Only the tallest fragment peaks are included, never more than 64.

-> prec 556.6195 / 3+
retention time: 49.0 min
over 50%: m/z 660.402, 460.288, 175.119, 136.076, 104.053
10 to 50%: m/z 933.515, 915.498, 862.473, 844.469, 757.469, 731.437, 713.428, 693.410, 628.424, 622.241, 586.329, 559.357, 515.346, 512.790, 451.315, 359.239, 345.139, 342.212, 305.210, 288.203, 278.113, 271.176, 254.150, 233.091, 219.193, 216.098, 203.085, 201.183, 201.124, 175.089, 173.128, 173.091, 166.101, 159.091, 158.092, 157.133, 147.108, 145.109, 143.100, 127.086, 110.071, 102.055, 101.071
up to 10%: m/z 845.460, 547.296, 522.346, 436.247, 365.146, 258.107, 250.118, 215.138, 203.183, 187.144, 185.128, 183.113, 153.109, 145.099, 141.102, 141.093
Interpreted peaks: 175.119 is y1 | 288.203 is y2 | 359.239 is y3 | 460.288 is y4 | 559.357 is y5 | 660.402 is y6 | 731.437 is y7 | 862.473 is y8 | 933.515 is y9 | 278.113 is b2 | 365.146 is b3 | 622.241 is b5 | 158.092 is y1-NH3 | 271.176 is y2-NH3 | 342.212 is y3-NH3 | 713.428 is y7-H2O | 844.469 is y8-H2O | 845.460 is y8-NH3 | 915.498 is y9-H2O | 250.118 is a2 | 145.099 is internal-AT-CO | 157.133 is internal-IA-CO | 173.091 is internal-AT | 173.128 is internal-TV-CO | 175.089 is internal-AM-CO | 183.113 is internal-TV-H2O | 185.128 is internal-IA | 201.124 is internal-TV | 203.085 is internal-AM | 216.098 is internal-SQ | 258.107 is internal-QE | 345.139 is internal-SQE | 101.071 is imm. Q | 102.055 is imm. E | 104.053 is imm. M | 136.076 is imm. Y
Leading candidate: YNSQEIAMATVTALR (0.99)
Modifications: none; Formula: C71H118N20O24S; Error: +1.1 ppm; Share of listed intensity explained: 70%; Bonds covered: 12 of 14; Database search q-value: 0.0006; Protein's organism: Ctenopharyngodon idella; Neutral mass: 1666.837 Da; Order not shown by the fragments: Y1-N2, Q4-E5

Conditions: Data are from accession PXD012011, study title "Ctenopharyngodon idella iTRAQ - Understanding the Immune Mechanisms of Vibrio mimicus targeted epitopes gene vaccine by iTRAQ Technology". Species of origin: Ctenopharyngodon idella. Digestion was done with trypsin. Data were collected on Q Exactive.